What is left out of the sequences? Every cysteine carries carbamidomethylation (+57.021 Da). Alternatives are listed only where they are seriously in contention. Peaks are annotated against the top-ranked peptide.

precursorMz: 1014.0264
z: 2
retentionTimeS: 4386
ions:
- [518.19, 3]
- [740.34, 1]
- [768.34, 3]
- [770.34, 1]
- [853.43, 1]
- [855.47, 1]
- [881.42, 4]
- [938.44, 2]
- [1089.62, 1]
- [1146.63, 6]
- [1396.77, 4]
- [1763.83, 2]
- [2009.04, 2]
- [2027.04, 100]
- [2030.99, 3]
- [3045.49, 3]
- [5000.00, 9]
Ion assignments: 2027.04 precursor, 1146.63 y11, 881.42 b8, 1396.77 y13, 768.34 b7, 518.19 b5, 938.44 b9, 855.47 y16++, 853.43 a8, 740.34 a7
Best candidate: MADEAIHIGPAAALQSYLR, 90%
Mods: none
Monoisotopic mass: 2026.0306 Da
Error: +3.8 ppm
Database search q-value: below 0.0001

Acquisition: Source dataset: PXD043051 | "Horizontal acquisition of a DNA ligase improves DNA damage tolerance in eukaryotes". Sample from Adineta vaga. Conditions of this sample: material: whole animal soluble protein extract. Proteins were digested with trypsin. Note that the instrument was timsTOF Pro.